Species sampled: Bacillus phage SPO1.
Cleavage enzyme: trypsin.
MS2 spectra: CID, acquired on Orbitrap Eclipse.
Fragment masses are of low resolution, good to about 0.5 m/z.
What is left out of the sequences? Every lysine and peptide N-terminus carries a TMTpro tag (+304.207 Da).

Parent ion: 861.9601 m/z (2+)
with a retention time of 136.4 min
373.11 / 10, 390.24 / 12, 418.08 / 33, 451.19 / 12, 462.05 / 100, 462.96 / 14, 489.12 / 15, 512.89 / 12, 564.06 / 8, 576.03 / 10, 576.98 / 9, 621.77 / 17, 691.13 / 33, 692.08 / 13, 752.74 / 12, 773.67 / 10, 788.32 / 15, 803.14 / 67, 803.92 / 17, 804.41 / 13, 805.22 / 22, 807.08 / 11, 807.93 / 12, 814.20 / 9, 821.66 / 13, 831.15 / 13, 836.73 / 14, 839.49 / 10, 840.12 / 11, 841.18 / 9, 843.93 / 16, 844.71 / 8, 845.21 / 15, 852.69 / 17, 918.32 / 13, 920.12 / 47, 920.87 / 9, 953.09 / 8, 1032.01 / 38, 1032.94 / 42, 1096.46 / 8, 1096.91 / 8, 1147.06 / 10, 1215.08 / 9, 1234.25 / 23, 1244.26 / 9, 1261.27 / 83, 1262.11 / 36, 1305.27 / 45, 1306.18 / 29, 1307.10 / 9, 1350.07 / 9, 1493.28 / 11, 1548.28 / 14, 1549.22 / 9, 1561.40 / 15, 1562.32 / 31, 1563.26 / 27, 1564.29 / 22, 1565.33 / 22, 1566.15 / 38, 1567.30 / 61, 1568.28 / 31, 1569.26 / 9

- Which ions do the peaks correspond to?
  {"y4": 462.05, "b9": 1261.27, "y7": 803.14, "b6": 920.12, "y12": 1305.27, "b9 isotope": 1262.11, "b1": 418.08, "b4": 691.13, "y12 isotope": 1306.18, "y11": 1234.25, "b5": 805.22, "prec-H2O 2+": 852.69, "b2": 489.12, "b5-NH3": 788.32, "y4 isotope": 462.96, "b4 isotope": 692.08, "y8": 918.32, "a1": 390.24, "b3": 576.03}

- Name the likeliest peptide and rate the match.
  IASDNDILDSISR (0.99)

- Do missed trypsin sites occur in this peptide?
  No site was missed.

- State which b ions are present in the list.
  b1, b2, b3, b4, b5, b6 and b9.